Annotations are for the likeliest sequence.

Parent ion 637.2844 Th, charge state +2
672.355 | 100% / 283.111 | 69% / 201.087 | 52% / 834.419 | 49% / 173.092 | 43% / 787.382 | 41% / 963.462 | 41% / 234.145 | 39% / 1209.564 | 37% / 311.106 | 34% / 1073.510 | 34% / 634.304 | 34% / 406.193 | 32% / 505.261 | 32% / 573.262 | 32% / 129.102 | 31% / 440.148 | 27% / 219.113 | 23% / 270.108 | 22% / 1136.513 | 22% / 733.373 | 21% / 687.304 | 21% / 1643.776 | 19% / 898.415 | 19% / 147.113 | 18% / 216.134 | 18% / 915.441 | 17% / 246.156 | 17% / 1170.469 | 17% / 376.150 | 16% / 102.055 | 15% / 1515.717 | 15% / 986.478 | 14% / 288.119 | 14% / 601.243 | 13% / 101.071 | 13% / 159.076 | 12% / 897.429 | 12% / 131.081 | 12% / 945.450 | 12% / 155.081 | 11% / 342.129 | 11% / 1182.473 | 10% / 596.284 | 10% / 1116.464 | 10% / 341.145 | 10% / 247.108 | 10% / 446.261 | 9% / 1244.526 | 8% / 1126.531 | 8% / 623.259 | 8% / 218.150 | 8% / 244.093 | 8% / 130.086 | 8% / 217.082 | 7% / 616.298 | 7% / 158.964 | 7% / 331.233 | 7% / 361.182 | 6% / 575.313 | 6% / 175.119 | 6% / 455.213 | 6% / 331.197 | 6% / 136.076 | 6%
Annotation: 147.113 is y1 +K, 234.145 is y2 +S, 406.193 is y4 +GD, 505.261 is y5 +V, 634.304 is y6 +E, 733.373 is y7 +V, 834.419 is y8 +T, 963.462 is y9 +E, 1126.531 is y10 +Y, 311.106 is b2 +M[+15.9949]Y, 440.148 is b3 +E, 129.102 is y1-H2O, 130.086 is y1-NH3, 216.134 is y2-H2O, 616.298 is y6-H2O, 945.450 is y9-H2O, 247.108 is b2-CH4SO, 376.150 is b3-CH4SO, 283.111 is a2, 102.055 is imm(E), 136.076 is imm(Y)
Peptide call: M[+15.9949]YETVEVGDSK (confidence 99%)
Cleavages seen: 9 of 10
Protein match: A-type ATP synthase subunit A (atpA, A0A060HN08)
Position in protein: 25-35
Organism: Nitrososphaera viennensis

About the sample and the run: The sample was obtained from Nitrososphaera viennensis EN76. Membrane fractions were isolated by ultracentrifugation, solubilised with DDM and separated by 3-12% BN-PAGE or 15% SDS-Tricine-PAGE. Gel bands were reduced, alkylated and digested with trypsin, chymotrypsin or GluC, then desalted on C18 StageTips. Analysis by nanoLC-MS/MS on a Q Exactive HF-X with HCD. Experimental condition: strain: EN76; material: membrane fraction; medium: freshwater medium with ammonium chloride and pyruvate; setting: continuous bioreactor culture; extract: n-dodecyl-beta-D-maltoside solubilised membrane proteins, gel bands. The digest was prepared with trypsin. These are deconvoluted peaks, so an ion of higher charge, the precursor included, can appear at its 1+ m/z.